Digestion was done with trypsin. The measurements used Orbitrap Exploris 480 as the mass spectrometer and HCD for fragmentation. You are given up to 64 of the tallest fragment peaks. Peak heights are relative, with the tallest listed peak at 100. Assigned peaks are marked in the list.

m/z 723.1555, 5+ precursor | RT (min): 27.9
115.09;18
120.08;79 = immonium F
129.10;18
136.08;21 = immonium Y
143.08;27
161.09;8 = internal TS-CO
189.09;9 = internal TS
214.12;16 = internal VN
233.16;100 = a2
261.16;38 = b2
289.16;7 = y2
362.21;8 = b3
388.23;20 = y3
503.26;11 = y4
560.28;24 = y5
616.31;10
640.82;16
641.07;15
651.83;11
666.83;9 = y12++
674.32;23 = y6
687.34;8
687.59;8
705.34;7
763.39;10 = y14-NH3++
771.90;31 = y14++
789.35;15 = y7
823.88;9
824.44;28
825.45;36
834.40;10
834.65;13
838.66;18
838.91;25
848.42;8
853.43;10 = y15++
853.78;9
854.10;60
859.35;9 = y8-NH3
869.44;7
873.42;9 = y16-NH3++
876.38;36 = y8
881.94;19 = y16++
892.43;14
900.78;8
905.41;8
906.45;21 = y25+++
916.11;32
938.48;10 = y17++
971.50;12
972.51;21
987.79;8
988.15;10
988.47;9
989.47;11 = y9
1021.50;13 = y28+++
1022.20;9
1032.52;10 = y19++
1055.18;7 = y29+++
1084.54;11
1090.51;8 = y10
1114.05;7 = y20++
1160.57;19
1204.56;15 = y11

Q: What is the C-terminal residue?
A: Arginine, i.e. R.

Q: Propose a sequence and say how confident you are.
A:
1. FLTSTTDEPGKAHYGMIGYPLKNTLSDNGDVNR (very strong)